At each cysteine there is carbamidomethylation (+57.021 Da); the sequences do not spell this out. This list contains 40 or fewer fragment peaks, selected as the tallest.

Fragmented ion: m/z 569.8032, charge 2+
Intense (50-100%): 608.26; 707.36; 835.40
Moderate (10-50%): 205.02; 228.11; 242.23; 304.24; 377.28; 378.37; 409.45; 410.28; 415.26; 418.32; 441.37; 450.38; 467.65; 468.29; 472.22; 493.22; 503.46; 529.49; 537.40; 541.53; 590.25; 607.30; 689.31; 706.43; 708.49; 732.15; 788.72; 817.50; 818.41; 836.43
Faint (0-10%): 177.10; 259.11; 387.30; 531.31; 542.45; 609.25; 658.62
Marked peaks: 378.37 is y3, 493.22 is y4, 608.26 is y5, 707.36 is y6, 835.40 is y7, 418.32 is y7^2+, 467.65 is y8^2+, 541.53 is y9^2+, 205.02 is b2, 531.31 is b5, 590.25 is y5-H2O, 689.31 is y6-H2O, 415.26 is b4-NH3, 177.10 is a2, 304.24 is b3 or y2-NH3, 818.41 is b8 or y7-NH3, 609.25 is y5 13C, 708.49 is y6 13C, 836.43 is y7 13C
Possible identities:
1) GFVQVDDGR(+10)K(+8) (prob. 99%)
Calculated mass: 1137.5897 Da | Precursor mass error: +1.8 ppm | Matched intensity: 64% | Bond coverage: 7 of 9 | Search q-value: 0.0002 | Protein: Arginine--tRNA ligase, cytoplasmic (RARS1, P54136) | Residues: 353-362 | Organism: Homo sapiens

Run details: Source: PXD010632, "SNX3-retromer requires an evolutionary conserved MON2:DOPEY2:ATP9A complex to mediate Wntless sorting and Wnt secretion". organism=Homo sapiens. Experimental condition: strain: RPE-1; material: cell lysate; extract: GFP nanotrap immunoprecipitation; silac channels: GFP (light), GFP-SNX3 (medium), GFP-SNX12 (heavy). The digesting enzyme was trypsin. For these measurements the instrument was LTQ Orbitrap Velos and fragmentation was done by CID. Low-resolution MS/MS; allow 0.5 m/z on fragment masses.